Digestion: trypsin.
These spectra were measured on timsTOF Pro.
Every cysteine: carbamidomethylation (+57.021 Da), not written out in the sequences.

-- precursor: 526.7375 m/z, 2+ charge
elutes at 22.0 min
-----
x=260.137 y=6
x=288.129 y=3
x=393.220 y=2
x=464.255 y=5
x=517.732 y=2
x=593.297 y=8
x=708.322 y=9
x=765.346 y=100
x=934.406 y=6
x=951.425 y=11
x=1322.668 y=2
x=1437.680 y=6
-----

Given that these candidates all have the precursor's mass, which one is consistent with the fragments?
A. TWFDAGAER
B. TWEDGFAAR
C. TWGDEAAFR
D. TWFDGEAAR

The answer is C, TWGDEAAFR. Matched ions (b and y): 3 for A, 4 for B, 7 for C and 3 for D.

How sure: 99%
Ion assignments:
260.137 → a2
288.129 → b2
393.220 → y3
464.255 → y4
517.732 → precursor-H2O++
593.297 → y5
708.322 → y6
765.346 → y7
934.406 → y8-NH3
951.425 → y8